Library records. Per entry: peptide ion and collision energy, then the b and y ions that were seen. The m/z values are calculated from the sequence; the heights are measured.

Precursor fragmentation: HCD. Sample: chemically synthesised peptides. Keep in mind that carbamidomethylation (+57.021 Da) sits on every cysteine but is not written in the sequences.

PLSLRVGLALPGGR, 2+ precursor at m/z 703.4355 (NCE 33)
175.119 97 y1
211.144 32 b2
298.176 33 b3
386.215 56 y4
454.290 17 b9(2+)
499.299 13 y5
567.361 23 b5
570.336 22 y6
598.367 18 y12(2+)
683.420 16 y7
740.441 78 y8
839.510 57 y9
907.572 30 b9
1020.656 100 b10
1231.752 26 b13

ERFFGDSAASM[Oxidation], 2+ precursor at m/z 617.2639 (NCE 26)
166.053 56 y1
253.085 91 y2
286.151 3 b2
324.122 19 y3
395.159 4 y4
420.188 1 b7(2+)
433.219 2 b3
455.706 4 b8(2+)
482.192 3 y5
491.225 4 b9(2+)
534.741 4 b10(2+)
580.288 7 b4
637.309 3 b5
654.240 3 y7
752.336 16 b6
801.308 1 y8
839.368 11 b7
910.405 43 b8
948.377 1 y9
981.442 100 b9
1068.474 44 b10

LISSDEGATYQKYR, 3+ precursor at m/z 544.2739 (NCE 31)
175.119 4 y1
227.175 12 b2
314.207 1 b3
338.182 4 y2
429.727 1 y6(2+)
465.246 1 y7(2+)
466.277 4 y3
493.756 8 y8(2+)
558.278 11 y9(2+)
594.336 5 y4
615.791 10 y10(2+)
659.307 13 y11(2+)
702.823 100 y12(2+)
757.399 7 y5
759.365 9 y13(2+)
858.447 9 y6
929.484 4 y7
986.505 9 y8
1115.548 2 y9
1230.575 2 y10

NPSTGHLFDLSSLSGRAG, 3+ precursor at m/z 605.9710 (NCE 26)
147.076 8 y2
212.103 15 b2
280.661 12 y6(2+)
354.177 10 b7(2+)
360.199 36 y4
447.231 100 y5
485.225 23 b9(2+)
541.767 19 b10(2+)
560.315 39 y6
585.283 10 b11(2+)
647.347 66 y7
680.354 11 y13(2+)
734.379 59 y8
759.389 13 y15(2+)
802.905 24 y16(2+)
847.463 11 y9
851.431 15 y17(2+)
962.490 14 y10
969.442 19 b9

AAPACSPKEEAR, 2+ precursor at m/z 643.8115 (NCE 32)
143.081 2 b2
175.119 1 y1
240.134 3 b3
246.156 7 y2
311.171 1 b4
365.198 1 y6(2+)
375.199 1 y3
408.714 1 y7(2+)
471.202 1 b5
488.729 6 y8(2+)
504.241 1 y4
524.248 5 y9(2+)
572.774 100 y10(2+)
608.293 7 y11(2+)
632.336 1 y5
729.389 10 y6
816.421 8 y7
976.452 9 y8
1041.467 1 b10
1047.489 5 y9
1144.542 6 y10

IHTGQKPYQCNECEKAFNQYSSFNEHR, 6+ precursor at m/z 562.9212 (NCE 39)
175.119 64 y1
251.150 100 b2
278.135 6 y4(2+)
312.178 66 y2
351.670 32 y5(2+)
351.854 3 b9(3+)
352.198 11 b3
395.186 25 y6(2+)
409.219 4 b4
438.702 43 y7(2+)
441.220 29 y3
463.248 7 b8(2+)
520.233 11 y8(2+)
527.277 7 b9(2+)
537.278 12 b5
555.263 79 y4
664.314 6 b11(2+)
665.373 4 b6
702.332 44 y5
728.836 5 b12(2+)
789.364 28 y6
873.372 4 b14(2+)
876.396 32 y7

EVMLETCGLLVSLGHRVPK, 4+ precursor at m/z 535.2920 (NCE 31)
147.113 4 y1
229.118 16 b2
244.166 31 y2
318.701 3 y5(2+)
331.538 2 y9(3+)
343.234 3 y3
347.211 9 y6(2+)
360.159 14 b3
369.233 1 y10(3+)
403.753 11 y7(2+)
447.269 54 y8(2+)
473.243 6 b4
479.278 12 y13(3+)
496.804 81 y9(2+)
499.335 8 y4
512.961 4 y14(3+)
553.346 100 y10(2+)
602.285 10 b5
609.888 18 y11(2+)
636.394 9 y5
638.398 87 y12(2+)
693.415 27 y6
703.333 4 b6
718.414 32 y13(2+)
768.938 24 y14(2+)
806.500 9 y7
833.459 14 y15(2+)
890.001 4 y16(2+)
893.532 27 y8
920.385 5 b8
992.600 9 y9
1105.684 2 y10

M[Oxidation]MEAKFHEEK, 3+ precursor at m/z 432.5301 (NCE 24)
147.113 28 y1
271.632 16 y4(2+)
276.155 34 y2
279.083 24 b2
345.166 35 y5(2+)
405.198 71 y3
408.126 12 b3
409.214 8 y6(2+)
444.732 65 y7(2+)
446.196 9 b7(2+)
509.254 95 y8(2+)
510.717 17 b8(2+)
542.257 27 y4
574.774 100 y9(2+)
689.325 25 y5
888.457 5 y7

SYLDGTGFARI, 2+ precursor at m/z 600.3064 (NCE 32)
132.102 2 y1
251.103 67 b2
288.203 3 y2
359.240 6 y3
364.187 5 b3
475.259 1 y9(2+)
479.214 2 b4
506.309 6 y4
534.759 1 b10(2+)
536.235 1 b5
563.330 32 y5
637.283 1 b6
664.378 14 y6
721.399 79 y7
836.426 100 y8
949.510 61 y9
1068.511 1 b10
1112.573 1 y10

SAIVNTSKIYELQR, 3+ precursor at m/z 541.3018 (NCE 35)
159.076 64 b2
175.119 29 y1
272.160 50 b3
303.178 12 y2
354.687 1 y5(2+)
371.229 3 b4
416.262 31 y3
475.277 14 y7(2+)
485.272 3 b5
518.793 16 y8(2+)
545.304 37 y4
569.317 31 y9(2+)
586.320 2 b6
626.338 96 y10(2+)
673.352 2 b7
675.872 100 y11(2+)
708.367 87 y5
724.393 4 b13(2+)
732.414 46 y12(2+)
767.933 5 y13(2+)
801.446 2 b8
821.452 62 y6
914.531 2 b9
949.547 23 y7
1036.579 24 y8
1137.626 11 y9
1251.669 12 y10
1350.738 1 y11

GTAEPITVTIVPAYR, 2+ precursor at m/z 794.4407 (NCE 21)
159.076 1 b2
175.119 2 y1
230.114 4 b3
359.156 37 b4
456.209 3 b5
506.272 58 y4
569.293 14 b6
605.341 32 y5
615.366 100 y11(2+)
670.341 12 b7
679.888 9 y12(2+)
715.406 3 y13(2+)
718.425 15 y6
769.409 26 b8
819.472 57 y7
870.457 6 b9
918.541 21 y8
983.541 9 b10
1019.588 25 y9
1082.609 18 b11
1132.672 5 y10
1229.725 63 y11
1358.768 1 y12

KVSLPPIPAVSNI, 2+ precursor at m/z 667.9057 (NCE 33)
132.102 8 y1
228.171 4 b2
246.145 24 y2
311.700 5 b6(2+)
315.203 3 b3
333.177 15 y3
368.242 3 b7(2+)
416.768 10 b8(2+)
428.287 41 b4
432.245 5 y4
452.287 8 b9(2+)
501.821 4 b10(2+)
525.340 10 b5
545.337 2 b11(2+)
600.335 50 y6
622.392 6 b6
713.419 2 y7
735.476 100 b7
810.472 2 y8
832.529 1 b8
903.566 33 b9
907.525 45 y9
1002.635 19 b10
1089.667 9 b11
1203.710 4 b12

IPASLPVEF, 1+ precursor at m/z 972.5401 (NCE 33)
166.086 1 y1
211.144 17 b2
282.181 11 b3
295.129 17 y2
369.213 100 b4
394.197 6 y3
482.297 39 b5
491.250 98 y4
579.350 5 b6
604.334 12 y5
678.419 7 b7
807.461 7 b8
859.456 10 y8